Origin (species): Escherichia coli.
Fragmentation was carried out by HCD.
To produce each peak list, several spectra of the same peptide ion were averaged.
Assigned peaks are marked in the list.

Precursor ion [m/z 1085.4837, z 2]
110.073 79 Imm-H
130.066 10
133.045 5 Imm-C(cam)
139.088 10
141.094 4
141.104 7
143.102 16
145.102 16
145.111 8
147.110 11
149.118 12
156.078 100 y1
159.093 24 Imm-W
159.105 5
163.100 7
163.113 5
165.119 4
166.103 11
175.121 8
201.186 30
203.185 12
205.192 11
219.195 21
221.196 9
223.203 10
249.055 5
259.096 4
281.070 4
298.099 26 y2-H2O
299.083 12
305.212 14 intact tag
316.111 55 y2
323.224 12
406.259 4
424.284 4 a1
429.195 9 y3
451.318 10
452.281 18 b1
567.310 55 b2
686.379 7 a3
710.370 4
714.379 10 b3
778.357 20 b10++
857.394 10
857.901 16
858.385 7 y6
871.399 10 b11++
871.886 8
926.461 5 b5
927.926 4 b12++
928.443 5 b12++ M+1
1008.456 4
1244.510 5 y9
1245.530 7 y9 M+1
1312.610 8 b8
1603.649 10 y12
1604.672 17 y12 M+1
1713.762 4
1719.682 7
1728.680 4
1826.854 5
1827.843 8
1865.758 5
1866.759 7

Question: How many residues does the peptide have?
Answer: 14 amino acid residues.

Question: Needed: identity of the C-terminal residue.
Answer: Histidine, H.

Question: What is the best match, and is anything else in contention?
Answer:
#1 [+304.2054]-FDFPDRDDENWLC[+57.0215]H	confident, 99%

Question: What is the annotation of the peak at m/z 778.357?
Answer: Peak at m/z 778.357, assigned b10++: the first 10 residues (FDFPDRDDEN), charge 2+.

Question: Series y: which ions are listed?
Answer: y1, y2, y3, y6, y9 and y12.

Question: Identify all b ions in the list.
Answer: b1, b2, b3, b5, b8, b10, b11 and b12.